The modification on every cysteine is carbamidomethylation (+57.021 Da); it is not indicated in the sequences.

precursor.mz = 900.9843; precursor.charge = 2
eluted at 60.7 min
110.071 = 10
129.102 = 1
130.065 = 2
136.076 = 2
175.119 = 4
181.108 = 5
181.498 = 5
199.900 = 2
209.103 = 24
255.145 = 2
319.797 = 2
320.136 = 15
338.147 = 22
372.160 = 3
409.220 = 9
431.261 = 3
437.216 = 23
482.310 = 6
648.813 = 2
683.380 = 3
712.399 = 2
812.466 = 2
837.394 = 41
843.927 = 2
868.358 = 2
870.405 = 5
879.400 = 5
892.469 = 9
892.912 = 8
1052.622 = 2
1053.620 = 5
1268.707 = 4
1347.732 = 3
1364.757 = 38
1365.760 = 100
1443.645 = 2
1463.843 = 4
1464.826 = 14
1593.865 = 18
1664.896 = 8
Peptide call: HAEVPSGAGALVTEPIPR
Estimated probability: 90%
Other possibilities: none found
Mods: none | Formula: C79H129N23O25 | Error: +0.6 ppm | Intensity explained: 42% | Cleavages seen: 7 of 17 | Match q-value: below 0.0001 | Order not fixed by the main ion series: H1-A2, P5-A8, G9-V12, T13-E14, P15-P17
Labelled peaks: 1364.757 is y14 | 209.103 is b2 | 437.216 is b4 | 338.147 is b3 | 320.136 is b3-H2O | 110.071 is Imm-H | 892.469 is p-NH3²⁺ | 409.220 is a4 | 482.310 is y4 | 181.108 is a2 | 175.119 is y1 | 1347.732 is y14-NH3 | 255.145 is y2-NH3 | 1052.622 is y10 | 712.399 is y6

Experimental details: Sample from Toxoplasma gondii ME49. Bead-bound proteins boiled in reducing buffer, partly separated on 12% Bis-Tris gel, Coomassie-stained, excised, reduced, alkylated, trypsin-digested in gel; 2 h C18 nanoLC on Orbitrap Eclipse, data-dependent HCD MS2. Conditions of this sample: strain: ME49; extract: in-gel tryptic digest. Proteins were digested with trypsin. Run on Orbitrap Eclipse.